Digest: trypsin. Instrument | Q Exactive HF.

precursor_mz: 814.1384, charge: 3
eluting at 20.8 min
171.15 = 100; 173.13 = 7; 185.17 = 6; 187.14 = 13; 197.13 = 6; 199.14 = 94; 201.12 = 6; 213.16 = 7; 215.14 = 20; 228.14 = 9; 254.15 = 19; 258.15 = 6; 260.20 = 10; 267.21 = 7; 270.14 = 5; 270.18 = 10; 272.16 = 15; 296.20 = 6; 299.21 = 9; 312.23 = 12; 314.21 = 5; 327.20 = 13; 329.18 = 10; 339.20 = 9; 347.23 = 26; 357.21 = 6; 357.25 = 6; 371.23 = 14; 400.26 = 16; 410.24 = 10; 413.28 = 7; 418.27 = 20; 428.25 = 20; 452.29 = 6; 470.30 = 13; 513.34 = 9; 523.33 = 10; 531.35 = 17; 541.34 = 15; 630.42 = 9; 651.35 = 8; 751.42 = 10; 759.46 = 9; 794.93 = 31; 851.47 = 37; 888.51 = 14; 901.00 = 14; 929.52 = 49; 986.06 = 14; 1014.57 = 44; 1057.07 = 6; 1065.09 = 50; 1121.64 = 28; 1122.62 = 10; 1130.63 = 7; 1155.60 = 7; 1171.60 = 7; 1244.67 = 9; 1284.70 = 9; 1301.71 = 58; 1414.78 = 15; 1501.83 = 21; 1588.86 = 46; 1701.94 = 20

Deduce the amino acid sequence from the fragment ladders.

The precursor is at m/z 814.1384, its charge is 3+, and its neutral mass is 2439.393 Da.

Reading from the C-terminal end, the y series starts at water plus a proton (19.018):
y2 260.20: +241.18 = possibly K + L/I (order not shown)
y3 347.23: +87.03 = S
y4 418.27: +71.04 = A
y5 531.35: +113.08 = L/I
y6 630.42: +99.07 = V
y7 759.46: +129.04 = E
y8 888.51: +129.05 = E
y10 1130.63: +242.12 = possibly E + L/I, or K + N, or N + Q (order not shown)
y11 1244.67: +114.04 = N
y12 1301.71: +57.04 = G
y13 1414.78: +113.07 = L/I
y15 1588.86: +174.08 = possibly S + S
y16 1701.94: +113.08 = L/I
Final y -> MH+: 738.46 = a gap that this step does not resolve

b ions: N-terminus first, starting mass one proton (1.007):
b2 199.14: +198.13 = possibly V + V
b3 312.23: +113.09 = L/I
b4 413.28: +101.05 = T
b5 470.30: +57.02 = G

The complement of y 1701.94 lies 269.17 from b 470.30: possibly L/I + R (order not shown)

So far the sequence reads <gap 198.13>LTG<gap 269.17>L<gap 174.08>LGN<gap 242.12>EEVLAS<gap 241.18>, with masses in place of the unread parts. L is written for L/I.

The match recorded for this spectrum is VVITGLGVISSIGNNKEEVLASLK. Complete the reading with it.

198.13 Da is VV, whose residues add up to 198.137.
269.17 Da is LGV, whose residues add up to 269.174.
174.08 Da is SS, whose residues add up to 174.064.
242.12 Da is NK, whose residues add up to 242.138.
241.18 Da is LK, whose residues add up to 241.179.
Calculated mass 2439.395 Da; observed 2439.393 Da.

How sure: very strong
Peak assignments:
mz,ion
171.15,a2
185.17,VI-CO internal
187.14,IT-CO internal
197.13,IT-H2O internal
199.14,b2
201.12,y4-NH3++
213.16,VI internal
215.14,IT internal
228.14,GLG internal
254.15,ITG-H2O internal
258.15,KE internal
260.20,y2
270.18,LGV internal
272.16,ITG internal
296.20,VIT-H2O internal
312.23,b3
314.21,VIT internal
327.20,GLGV internal
329.18,TGLG internal
347.23,y3
357.21,GVIS internal
371.23,y7-H2O++
400.26,y4-H2O
413.28,b4
418.27,y4
452.29,b5-H2O
470.30,b5
513.34,y5-H2O
531.35,y5
630.42,y6
651.35,y12++
751.42,y14++
759.46,y7
794.93,y15++
851.47,y16++
888.51,y8
901.00,y17++
929.52,y18++
986.06,y19++
1014.57,y20++
1065.09,y21++
1121.64,y22++
1130.63,y10
1244.67,y11
1284.70,y12-NH3
1301.71,y12
1414.78,y13
1501.83,y14
1588.86,y15
1701.94,y16